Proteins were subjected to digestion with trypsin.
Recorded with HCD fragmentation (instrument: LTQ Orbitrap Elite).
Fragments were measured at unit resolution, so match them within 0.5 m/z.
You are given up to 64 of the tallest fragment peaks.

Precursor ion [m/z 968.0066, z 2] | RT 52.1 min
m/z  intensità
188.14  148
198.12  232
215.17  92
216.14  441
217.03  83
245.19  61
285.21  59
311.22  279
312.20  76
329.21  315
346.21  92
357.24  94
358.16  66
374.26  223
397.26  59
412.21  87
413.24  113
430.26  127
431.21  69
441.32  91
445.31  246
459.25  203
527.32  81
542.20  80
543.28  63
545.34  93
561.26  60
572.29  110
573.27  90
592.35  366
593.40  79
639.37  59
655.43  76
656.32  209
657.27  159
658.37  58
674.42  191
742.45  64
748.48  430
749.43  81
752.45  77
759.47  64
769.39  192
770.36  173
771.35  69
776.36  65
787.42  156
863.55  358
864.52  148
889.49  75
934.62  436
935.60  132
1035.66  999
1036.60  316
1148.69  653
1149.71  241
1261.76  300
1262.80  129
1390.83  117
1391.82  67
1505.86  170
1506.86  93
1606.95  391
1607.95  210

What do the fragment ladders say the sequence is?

The precursor is at m/z 968.0066, its charge is 2+, and its neutral mass is 1933.999 Da.

y series, read from the C-terminus, starting from water plus a proton (19.018):
y(n) 374.26: +355.24 = an unresolved gap
y(n) 445.31: +71.05 = A
y(n) 592.35: +147.04 = F
y(n) 748.48: +156.13 = a gap that fits R, or G + V (order open)
y(n) 863.55: +115.07 = D
y(n) 934.62: +71.07 = A
y(n) 1035.66: +101.04 = T
y(n) 1148.69: +113.03 = L/I
y(n) 1261.76: +113.07 = L/I
y(n) 1390.83: +129.07 = E
y(n) 1505.86: +115.03 = D
y(n) 1606.95: +101.09 = T
The whole peptide (MH+) lies 328.06 above the last y ion, matching an unresolved gap

b ions in order from the N-terminus, measured from a proton (1.007):
b2 216.14: +215.13 = a gap that fits K/Q + S, or N + T (order open)
b3 329.21: +113.07 = L/I
b4 430.26: +101.05 = T
b5 545.34: +115.08 = D
b7 787.42: +242.08 = a gap that fits E + L/I, or K/Q + N (order open)

The steps fix [215.13 Da]LTDELLTAD[156.13 Da]FA[355.24 Da], where a mass stands for residues that they leave open. I and L are not distinguished.

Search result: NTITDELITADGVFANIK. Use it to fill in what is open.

215.13 = NT (calculated 215.091)
156.13 = GV (calculated 156.090)
355.24 = NIK (calculated 355.222)
Peptide mass: 1934.000 Da (calculated).

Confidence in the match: very strong, 99%
Fragment assignments:
y10	1035.66
y11	1148.69
b2	216.14
y9	934.62
y7	748.48
y15	1606.95
y5	592.35
y8	863.55
y10+i	1036.60
b3	329.21
y12	1261.76
b3-18	311.22
y4	445.31
y11+i	1149.71
b2-18	198.12
y3	374.26
y15+i	1607.95
b6-18	656.32
b7-18	769.39
b6 or y6-17	674.42
y14	1505.86
b7	787.42
y8+i	864.52
a2	188.14
y9+i	935.60
y12+i	1262.80
b4	430.26
y13	1390.83
b4-17	413.24
y3-17	357.24
y14+i	1506.86
b5	545.34
b4-18	412.21
b5-18	527.32
y7+i	749.43
y5+i	593.40
y13+i	1391.82
a7	759.47